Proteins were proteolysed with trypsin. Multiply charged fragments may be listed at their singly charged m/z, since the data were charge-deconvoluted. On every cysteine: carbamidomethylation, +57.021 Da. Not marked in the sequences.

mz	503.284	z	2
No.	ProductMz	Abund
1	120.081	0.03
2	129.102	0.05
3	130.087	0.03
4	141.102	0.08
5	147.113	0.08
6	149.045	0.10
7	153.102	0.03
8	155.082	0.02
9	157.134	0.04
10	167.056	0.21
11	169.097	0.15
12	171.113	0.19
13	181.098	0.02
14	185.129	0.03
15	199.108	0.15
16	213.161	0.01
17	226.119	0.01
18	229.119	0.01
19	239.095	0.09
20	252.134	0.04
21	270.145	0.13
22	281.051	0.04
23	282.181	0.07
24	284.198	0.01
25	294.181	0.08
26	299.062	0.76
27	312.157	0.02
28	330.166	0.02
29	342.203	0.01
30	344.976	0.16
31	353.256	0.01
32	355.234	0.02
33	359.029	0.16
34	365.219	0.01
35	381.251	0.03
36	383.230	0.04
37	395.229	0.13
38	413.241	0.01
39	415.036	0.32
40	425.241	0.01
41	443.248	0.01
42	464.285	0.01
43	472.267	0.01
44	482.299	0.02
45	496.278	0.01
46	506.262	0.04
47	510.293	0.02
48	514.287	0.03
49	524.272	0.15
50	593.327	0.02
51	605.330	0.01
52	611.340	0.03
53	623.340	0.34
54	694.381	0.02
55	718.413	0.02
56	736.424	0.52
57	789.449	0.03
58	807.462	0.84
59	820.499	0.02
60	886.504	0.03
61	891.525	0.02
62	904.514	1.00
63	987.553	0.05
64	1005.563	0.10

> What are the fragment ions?
y1 +K at 147.11; y2 +F at 294.18; y3 +T at 395.23; y4 +E at 524.27; y5 +V at 623.34; y6 +L at 736.42; y7 +A at 807.46; y8 +P at 904.51; b2 +TP at 199.11; b3 +A at 270.15; b4 +L at 383.23; b5 +V at 482.30; b6 +E at 611.34; y1-18 at 129.10; y1-17 at 130.09; y4-18 at 506.26; y5-18 at 605.33; y6-18 at 718.41; y7-18 at 789.45; y8-18 at 886.50; b2-18 at 181.10; b3-18 at 252.13; b4-18 at 365.22; b5-18 at 464.29; b6-18 at 593.33; b7-18 at 694.38; a2 at 171.11; a4 at 355.23; prec at 1005.56; internal-PA-28 at 141.10; internal-AL-28 at 157.13; internal-PA at 169.10; internal-AL at 185.13; internal-LV at 213.16; internal-VE at 229.12; internal-PAL at 282.18; internal-ALV at 284.20; internal-VET-18 at 312.16; internal-VET at 330.17; internal-LVE at 342.20; internal-PALV at 381.25; internal-ALVE at 413.24; internal-LVET at 443.25; internal-PALVE at 510.29; imm F at 120.08

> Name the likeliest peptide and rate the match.
TPALVETFK
Reliability: very strong